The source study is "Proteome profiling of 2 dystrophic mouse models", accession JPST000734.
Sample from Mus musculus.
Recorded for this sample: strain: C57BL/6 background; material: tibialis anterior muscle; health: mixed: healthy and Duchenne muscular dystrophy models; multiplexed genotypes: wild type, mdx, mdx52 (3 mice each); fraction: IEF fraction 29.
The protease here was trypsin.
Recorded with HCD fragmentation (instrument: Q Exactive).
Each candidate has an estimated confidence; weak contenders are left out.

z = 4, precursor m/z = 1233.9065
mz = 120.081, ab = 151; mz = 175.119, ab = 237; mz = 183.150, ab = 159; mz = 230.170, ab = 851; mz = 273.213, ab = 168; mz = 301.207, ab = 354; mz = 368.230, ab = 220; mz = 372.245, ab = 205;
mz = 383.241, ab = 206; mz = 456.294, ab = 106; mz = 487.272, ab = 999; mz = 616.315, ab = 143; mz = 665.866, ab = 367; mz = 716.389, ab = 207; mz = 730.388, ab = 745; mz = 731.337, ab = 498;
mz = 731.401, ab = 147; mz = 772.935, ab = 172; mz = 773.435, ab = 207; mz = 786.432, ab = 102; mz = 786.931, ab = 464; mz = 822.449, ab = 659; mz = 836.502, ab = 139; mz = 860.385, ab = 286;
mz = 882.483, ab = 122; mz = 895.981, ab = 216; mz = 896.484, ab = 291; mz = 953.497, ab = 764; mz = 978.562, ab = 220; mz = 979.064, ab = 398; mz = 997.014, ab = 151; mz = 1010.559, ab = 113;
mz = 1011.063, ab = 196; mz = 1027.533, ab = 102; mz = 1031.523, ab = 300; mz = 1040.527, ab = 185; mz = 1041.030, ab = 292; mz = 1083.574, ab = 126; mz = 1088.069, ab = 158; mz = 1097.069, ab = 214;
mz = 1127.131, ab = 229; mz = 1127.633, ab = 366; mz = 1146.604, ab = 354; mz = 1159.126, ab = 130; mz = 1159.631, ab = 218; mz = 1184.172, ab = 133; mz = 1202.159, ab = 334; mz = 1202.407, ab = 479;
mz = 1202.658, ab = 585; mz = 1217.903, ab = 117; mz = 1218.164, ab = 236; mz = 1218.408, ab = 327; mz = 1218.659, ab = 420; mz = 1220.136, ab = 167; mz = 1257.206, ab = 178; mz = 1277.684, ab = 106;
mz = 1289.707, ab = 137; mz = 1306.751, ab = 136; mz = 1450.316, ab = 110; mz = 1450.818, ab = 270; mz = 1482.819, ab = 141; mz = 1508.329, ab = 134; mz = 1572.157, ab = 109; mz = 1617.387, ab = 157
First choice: [+229.1629]-AADEDELK[+229.1629]EIAFDSSLVFIPAEFRPAPLQNM[+15.9949]LPSLM[+15.9949]APLR, probability 90%
Modifications: a TMT 6/10/11-plex tag on the N-terminus, a TMT 6/10/11-plex tag on K8, oxidation on M31 and oxidation on M36 | Formula: C217[13C]8H357N51[15N]2O66S2 | Protein match: Collagen alpha-3(VI) chain (Col6a3, E9PWQ3)
Peaks accounted for: [(120.08, "immonium F"), (175.12, "y1"), (230.17, "whole tag"), (273.21, "a1"), (301.21, "b1"), (368.23, "y3-NH3"), (372.25, "b2"), (456.29, "y4"), (487.27, "b3"), (616.32, "b4"), (665.87, "b8 2+"), (730.39, "b9 2+"), (731.34, "b5"), (786.93, "b10 2+"), (822.45, "b11 2+"), (836.50, "y8-CH4SO"), (860.39, "b6"), (882.48, "y8-H2O"), (895.98, "b12 2+"), (896.48, "b12 2+ isotope"), (953.50, "b13 2+"), (997.01, "b14 2+"), (1031.52, "b15-H2O 2+"), (1040.53, "b15 2+"), (1041.03, "b15 2+ isotope"), (1088.07, "b16-H2O 2+"), (1097.07, "b16 2+"), (1146.60, "b17 2+"), (1217.90, "precursor-CH4SO 4+"), (1218.16, "precursor-CH4SO 4+ isotope"), (1218.41, "precursor-CH4SO 4+ 2nd isotope"), (1218.66, "precursor-CH4SO 4+ 3rd isotope"), (1220.14, "b18 2+")]